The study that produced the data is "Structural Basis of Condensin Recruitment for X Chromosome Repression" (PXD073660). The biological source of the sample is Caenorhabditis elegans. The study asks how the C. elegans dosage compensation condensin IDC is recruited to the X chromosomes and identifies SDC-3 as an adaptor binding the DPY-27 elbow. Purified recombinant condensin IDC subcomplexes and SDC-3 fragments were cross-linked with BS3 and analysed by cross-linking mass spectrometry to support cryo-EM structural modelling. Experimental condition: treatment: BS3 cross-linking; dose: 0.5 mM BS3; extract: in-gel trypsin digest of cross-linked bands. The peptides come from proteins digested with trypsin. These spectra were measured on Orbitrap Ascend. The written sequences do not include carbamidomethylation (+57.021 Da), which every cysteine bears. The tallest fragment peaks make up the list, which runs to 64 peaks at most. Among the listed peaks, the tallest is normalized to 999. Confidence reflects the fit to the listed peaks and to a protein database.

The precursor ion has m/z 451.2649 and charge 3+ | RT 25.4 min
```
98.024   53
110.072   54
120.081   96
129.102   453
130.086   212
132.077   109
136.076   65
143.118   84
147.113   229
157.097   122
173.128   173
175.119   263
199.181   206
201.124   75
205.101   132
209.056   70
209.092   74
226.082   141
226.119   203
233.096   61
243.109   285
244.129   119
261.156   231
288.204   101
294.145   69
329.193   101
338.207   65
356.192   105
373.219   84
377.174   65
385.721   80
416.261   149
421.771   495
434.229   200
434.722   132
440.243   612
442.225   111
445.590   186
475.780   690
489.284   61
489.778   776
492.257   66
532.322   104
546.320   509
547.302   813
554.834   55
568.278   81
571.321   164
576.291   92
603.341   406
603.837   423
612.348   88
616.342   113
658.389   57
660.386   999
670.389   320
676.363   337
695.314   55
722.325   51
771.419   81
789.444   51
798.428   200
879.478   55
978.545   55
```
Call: (ac)-RRPIEANVINK (60%) / something unlisted (40%)
Peak identities:
```
98.024   53 (?)
110.072   54 (?)
120.081   96 (?)
129.102   453 (y1-H2O)
130.086   212 (y1-NH3)
132.077   109 (?)
136.076   65 (?)
143.118   84 (?)
147.113   229 (y1)
157.097   122 (?)
173.128   173 (?)
175.119   263 (?)
199.181   206 (?)
201.124   75 (?)
205.101   132 (?)
209.056   70 (?)
209.092   74 (?)
226.082   141 (?)
226.119   203 (?)
233.096   61 (?)
243.109   285 (?)
244.129   119 (y2-NH3)
261.156   231 (y2)
288.204   101 (?)
294.145   69 (?)
329.193   101 (?)
338.207   65 (?)
356.192   105 (?)
373.219   84 (?)
377.174   65 (?)
385.721   80 (?)
416.261   149 (?)
421.771   495 (?)
434.229   200 (?)
434.722   132 (?)
440.243   612 (b7++)
442.225   111 (?)
445.590   186 (precursor-NH3+++)
475.780   690 (?)
489.284   61 (?)
489.778   776 (b8++)
492.257   66 (?)
532.322   104 (?)
546.320   509 (b9++)
547.302   813 (?)
554.834   55 (?)
568.278   81 (?)
571.321   164 (?)
576.291   92 (?)
603.341   406 (b10++)
603.837   423 (?)
612.348   88 (?)
616.342   113 (?)
658.389   57 (y6)
660.386   999 (?)
670.389   320 (?)
676.363   337 (?)
695.314   55 (?)
722.325   51 (?)
771.419   81 (?)
789.444   51 (?)
798.428   200 (?)
879.478   55 (b7)
978.545   55 (b8)
```